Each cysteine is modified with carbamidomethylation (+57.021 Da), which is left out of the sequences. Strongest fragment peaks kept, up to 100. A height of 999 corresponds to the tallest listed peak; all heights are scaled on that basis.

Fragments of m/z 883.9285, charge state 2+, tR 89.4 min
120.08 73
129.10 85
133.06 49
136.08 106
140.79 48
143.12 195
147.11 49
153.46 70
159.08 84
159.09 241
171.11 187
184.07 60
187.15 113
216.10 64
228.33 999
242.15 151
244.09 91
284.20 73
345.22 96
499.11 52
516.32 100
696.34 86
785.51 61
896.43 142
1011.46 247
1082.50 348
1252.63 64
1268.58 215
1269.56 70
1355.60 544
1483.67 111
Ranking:
* AVLQSWADAEWFTSR: 99%
PTMs: none
Formula: C81H115N21O24
Error: +0.0 ppm
Cleavages seen: 8 of 14
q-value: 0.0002
Precursor neutral mass: 1765.842 Da
Order not fixed by the main ion series: A1-V2, A9-E10, W11-R15
Peak annotations:
1355.60: y11
1082.50: y9
1011.46: y8
159.09: immonium W
1268.58: y10
143.12: a2
171.11: b2
242.15: int(LQ)
896.43: y7
1483.67: y12
696.34: y5
284.20: b3
120.08: immonium F
216.10: int(QS)

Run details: The sample originates from Kingella kingae PYKK081. Experimental condition: strain: KK03; genotype: wild type; material: purified type IV pili; medium: chocolate agar. Enzymatic digestion was performed using trypsin. Mass spectrometer used: Orbitrap Exploris 480.